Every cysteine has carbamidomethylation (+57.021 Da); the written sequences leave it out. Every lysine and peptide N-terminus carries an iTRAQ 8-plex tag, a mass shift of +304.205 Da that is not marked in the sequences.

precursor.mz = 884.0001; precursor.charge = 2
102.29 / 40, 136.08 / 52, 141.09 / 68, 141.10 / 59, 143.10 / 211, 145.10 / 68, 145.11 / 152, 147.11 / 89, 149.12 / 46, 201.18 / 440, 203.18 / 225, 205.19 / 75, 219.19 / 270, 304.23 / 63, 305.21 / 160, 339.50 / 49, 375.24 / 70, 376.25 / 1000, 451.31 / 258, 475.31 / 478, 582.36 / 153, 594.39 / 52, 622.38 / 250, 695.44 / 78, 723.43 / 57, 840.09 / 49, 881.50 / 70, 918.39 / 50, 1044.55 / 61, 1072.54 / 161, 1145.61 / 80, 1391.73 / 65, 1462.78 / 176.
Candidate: AVFTYGELMK
Est. probability: 0.99
Molecular formula: C68[13C]14H131N17[15N]2O21S | Monoisotopic mass: 1765.9898 Da | Share of listed intensity explained: 57% | Bond coverage: 8 of 9 | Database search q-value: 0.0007 | Source protein: Uncharacterized protein (PCOR1329_LOCUS33872, A0ABN9SYR4) | Position in protein: 262-271 | Neutral mass: 1765.986 Da | Order taken from the database: G6-E7
Annotated peaks: 451.31 (y1), 582.36 (y2), 695.44 (y3), 881.50 (y5), 1044.55 (y6), 1145.61 (y7), 1391.73 (y9), 376.25 (b1), 475.31 (b2), 622.38 (b3), 723.43 (b4), 1072.54 (b7), 594.39 (a3), 136.08 (imm(Y)), 305.21 (intact tag)

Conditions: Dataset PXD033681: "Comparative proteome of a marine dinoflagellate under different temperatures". Material from Prorocentrum donghaiense was analysed. Trizol protein extraction, reduction/alkylation, trypsin digestion, C18 desalting, iTRAQ 8-plex labelling, high-pH reversed-phase fractionation, nano-LC-MS/MS on a Q Exactive. Sample conditions: material: cells; medium: K medium in filtered seawater (30 psu); itraq mix: 19, 22, 25 and 28 °C, two biological replicates each. Proteolytic enzyme: trypsin. Spectra were recorded on Q Exactive using HCD fragmentation.